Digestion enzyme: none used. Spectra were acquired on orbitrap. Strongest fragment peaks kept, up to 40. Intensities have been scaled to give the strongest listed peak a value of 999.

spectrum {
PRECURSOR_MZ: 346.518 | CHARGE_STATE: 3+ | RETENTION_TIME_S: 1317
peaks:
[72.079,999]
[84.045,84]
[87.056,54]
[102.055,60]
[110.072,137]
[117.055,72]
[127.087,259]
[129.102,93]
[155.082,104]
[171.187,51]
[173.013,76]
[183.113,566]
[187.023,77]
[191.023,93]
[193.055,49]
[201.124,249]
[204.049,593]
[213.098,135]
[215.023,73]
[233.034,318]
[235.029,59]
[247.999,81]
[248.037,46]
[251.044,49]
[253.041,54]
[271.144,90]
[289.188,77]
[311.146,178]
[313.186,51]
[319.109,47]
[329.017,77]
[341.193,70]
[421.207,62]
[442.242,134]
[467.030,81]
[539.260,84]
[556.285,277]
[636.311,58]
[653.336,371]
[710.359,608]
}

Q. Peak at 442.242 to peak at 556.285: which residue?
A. The match is asparagine (N): gap 114.043, residue mass 114.043.

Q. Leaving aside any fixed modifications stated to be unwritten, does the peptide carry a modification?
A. No modifications to list.

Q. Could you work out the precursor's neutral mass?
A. 1036.532 Da [(m/z − 1.00728) × 3].

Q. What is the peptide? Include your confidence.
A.
  EVVGPNTKGH (prob. 99%)

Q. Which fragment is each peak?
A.
213.098  y2
341.193  y3
442.242  y4
556.285  y5
653.336  y6
710.359  y7
539.260  y5-NH3
636.311  y6-NH3
102.055  a1
201.124  a2
127.087  internal-GP-CO
155.082  internal-GP
72.079  immonium V
84.045  immonium E-H2O
87.056  immonium N
110.072  immonium H

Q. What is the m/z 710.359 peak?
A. The identity of the m/z 710.359 peak is y7: the last 7 residues (GPNTKGH), charge 1+.